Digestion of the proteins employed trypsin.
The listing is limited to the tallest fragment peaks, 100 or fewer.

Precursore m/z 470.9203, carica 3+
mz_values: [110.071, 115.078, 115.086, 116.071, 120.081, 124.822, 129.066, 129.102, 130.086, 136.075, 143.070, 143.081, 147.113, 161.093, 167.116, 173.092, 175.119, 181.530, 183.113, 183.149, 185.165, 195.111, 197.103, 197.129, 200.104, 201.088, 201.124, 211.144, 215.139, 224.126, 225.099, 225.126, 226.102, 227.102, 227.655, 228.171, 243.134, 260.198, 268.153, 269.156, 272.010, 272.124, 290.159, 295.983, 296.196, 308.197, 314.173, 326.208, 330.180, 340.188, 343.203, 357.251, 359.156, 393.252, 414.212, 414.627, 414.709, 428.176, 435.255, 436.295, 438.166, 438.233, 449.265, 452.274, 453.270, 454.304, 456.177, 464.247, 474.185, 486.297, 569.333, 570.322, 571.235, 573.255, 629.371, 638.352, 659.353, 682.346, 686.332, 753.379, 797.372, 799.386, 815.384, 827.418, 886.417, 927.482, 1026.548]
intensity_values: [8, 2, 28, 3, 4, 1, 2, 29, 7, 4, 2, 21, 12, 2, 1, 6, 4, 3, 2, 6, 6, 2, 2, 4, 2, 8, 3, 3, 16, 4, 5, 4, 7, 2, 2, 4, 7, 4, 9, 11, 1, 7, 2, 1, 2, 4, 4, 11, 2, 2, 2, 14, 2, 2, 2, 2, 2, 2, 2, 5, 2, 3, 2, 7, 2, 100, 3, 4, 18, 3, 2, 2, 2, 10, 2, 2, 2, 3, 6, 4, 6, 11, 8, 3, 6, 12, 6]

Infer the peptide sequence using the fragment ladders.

For precursor m/z 470.9203 and charge 3+: neutral mass 1409.739 Da.

Here is the y series, read from the C-terminus and starting from water plus a proton (19.018):
y1 147.113: +128.095 = K
y2 260.198: +113.085 = L/I
y3 357.251: +97.053 = P
y4 454.304: +97.053 = P
y5 569.333: +115.029 = D
y7 799.386: +230.053 = possibly D + D
y8 927.482: +128.096 = K
y9 1026.548: +99.066 = V
Gap between the last y ion and the whole peptide (MH+): 384.20 = residues left unassigned

b series, read from the N-terminus, starting from a proton (1.007):
b2 143.081: +142.074 = possibly A + A
b3 272.124: +129.043 = E

The complement of y 1026.548 lies 113.08 from b 272.124: L/I

From these steps alone: <gap 142.074>ELVK<gap 230.053>DPPLK. Read L as L or I.

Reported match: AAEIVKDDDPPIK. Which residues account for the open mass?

142.074 = AA (calculated 142.074)
230.053 = DD (calculated 230.054)
The whole peptide comes to 1409.740 Da, against 1409.739 measured.

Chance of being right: 0.99
Ions assigned: a2 = 115.086; y1-H2O = 129.102; y1-NH3 = 130.086; b2 = 143.081; y1 = 147.113; internal AE-CO = 173.092; internal PI-CO = 183.149; internal AE = 201.088; internal PI = 211.144; internal EI-CO = 215.139; internal EI-H2O = 225.126; y4^2 = 227.655; internal VK = 228.171; internal EI = 243.134; y2 = 260.198; b3 = 272.124; internal PPI = 308.197; internal AEI = 314.173; y3 = 357.251; internal KDD = 359.156; y4-H2O = 436.295; y4 = 454.304; y8^2 = 464.247; internal KDDD = 474.185; y5 = 569.333; y10^2 = 570.322; y7 = 799.386; y8 = 927.482; y9 = 1026.548